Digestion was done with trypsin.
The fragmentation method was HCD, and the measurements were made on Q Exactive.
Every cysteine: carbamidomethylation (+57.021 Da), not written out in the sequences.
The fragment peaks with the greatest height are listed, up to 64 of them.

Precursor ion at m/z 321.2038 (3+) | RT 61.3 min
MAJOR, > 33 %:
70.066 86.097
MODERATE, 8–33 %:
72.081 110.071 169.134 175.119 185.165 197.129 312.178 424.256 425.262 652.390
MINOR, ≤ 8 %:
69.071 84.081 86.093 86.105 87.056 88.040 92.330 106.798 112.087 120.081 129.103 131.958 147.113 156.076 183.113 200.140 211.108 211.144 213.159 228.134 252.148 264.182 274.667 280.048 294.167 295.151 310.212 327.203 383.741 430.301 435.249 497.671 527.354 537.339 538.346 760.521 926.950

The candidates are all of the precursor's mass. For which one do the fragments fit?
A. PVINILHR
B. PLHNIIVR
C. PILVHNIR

Candidate A.

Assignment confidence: 99%
Annotation:
immonium P	70.07
immonium V	72.08
immonium L/I	86.10
immonium N	87.06
immonium H	110.07
immonium R-NH3	112.09
a2	169.13
y1	175.12
internal VI-CO	185.17
b2	197.13
internal IN-CO	200.14
internal VI	213.16
internal IN	228.13
y2-H2O	294.17
y2-NH3	295.15
b3	310.21
y2	312.18
internal VIN	327.20
b4	424.26
y3	425.26
b5	537.34
y4	538.35
y5	652.39